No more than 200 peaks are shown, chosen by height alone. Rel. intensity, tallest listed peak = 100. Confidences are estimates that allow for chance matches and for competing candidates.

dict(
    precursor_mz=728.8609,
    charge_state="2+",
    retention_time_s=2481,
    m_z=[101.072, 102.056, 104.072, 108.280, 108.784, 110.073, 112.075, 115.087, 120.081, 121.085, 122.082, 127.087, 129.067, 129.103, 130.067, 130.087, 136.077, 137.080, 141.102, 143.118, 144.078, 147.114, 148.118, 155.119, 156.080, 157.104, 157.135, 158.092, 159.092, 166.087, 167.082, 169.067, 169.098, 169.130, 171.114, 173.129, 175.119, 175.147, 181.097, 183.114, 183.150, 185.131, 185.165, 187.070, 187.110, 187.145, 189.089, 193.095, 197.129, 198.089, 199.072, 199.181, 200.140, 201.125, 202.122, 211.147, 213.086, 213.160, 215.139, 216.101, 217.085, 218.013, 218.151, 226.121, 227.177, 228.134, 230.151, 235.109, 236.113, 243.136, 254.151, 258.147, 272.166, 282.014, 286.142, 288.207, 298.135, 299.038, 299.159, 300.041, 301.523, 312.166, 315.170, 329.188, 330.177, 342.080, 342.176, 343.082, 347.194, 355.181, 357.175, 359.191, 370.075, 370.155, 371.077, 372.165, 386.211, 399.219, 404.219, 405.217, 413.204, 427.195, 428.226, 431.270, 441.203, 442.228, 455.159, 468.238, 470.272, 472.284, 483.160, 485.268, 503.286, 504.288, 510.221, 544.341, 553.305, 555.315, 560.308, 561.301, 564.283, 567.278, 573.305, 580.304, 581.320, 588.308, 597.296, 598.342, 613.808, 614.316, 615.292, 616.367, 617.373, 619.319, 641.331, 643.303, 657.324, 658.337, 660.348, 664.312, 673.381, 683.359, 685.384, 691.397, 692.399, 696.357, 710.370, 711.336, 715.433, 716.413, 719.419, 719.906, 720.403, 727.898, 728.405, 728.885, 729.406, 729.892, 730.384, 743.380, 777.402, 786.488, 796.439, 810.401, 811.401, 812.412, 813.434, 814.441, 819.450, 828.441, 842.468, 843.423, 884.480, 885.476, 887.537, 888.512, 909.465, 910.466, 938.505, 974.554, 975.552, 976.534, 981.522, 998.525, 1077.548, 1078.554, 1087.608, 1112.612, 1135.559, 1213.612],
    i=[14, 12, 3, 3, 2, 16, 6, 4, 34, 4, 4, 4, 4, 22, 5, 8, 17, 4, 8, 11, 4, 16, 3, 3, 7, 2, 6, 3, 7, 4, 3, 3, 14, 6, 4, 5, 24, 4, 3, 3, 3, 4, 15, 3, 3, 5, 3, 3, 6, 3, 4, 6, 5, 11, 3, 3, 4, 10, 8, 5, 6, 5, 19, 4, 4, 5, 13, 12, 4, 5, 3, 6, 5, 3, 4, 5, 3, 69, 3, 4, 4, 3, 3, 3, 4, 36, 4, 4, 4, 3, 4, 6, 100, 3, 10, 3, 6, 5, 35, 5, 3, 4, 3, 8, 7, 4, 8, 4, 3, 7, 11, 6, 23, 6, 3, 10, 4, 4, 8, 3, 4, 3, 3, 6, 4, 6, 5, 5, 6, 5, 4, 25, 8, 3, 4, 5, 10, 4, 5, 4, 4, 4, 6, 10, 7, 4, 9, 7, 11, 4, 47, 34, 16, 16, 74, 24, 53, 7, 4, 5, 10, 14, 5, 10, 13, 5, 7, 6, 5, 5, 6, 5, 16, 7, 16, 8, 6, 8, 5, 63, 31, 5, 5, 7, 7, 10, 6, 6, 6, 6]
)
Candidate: C(triox)M(ox)ALSTAVLVGEAK 90%
Mods: trioxidation on C1 and oxidation on M2
Molecular formula: C59H105N15O23S2
Intensity explained: 32%
Backbone bonds with an ion: 10 of 13
Species: Homo sapiens
Precursor neutral mass: 1455.707 Da
Residues whose order the peaks leave open: C1-M2, S5-A7
Labelled peaks: y1 147.114, y2 218.151, y3 347.194, y4 404.219, y5 503.286, y6 616.367, y7 715.433, y10 974.554, b2 299.038, b3 370.075, b4 483.160, y1-H2O 129.103, y1-NH3 130.087, y2-H2O 200.140, y2-NH3 201.125, y3-H2O 329.188, y5-H2O 485.268, a3 342.080, internal VGE 286.142, internal STAV 359.191, imm. E 102.056, y1 M+1 148.118, b2 M+1 300.041, a3 M+1 343.082, b3 M+1 371.077, y5 M+1 504.288, y6 M+1 617.373, y10 M+1 975.552

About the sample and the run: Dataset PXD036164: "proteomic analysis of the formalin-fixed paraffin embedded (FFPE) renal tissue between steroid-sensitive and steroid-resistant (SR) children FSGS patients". Sample: Homo sapiens. The sample: material: kidney biopsy, formalin-fixed paraffin-embedded; clinical group: focal segmental glomerulosclerosis (children). Proteins were digested with trypsin. Instrument and fragmentation method: Q Exactive HF, HCD.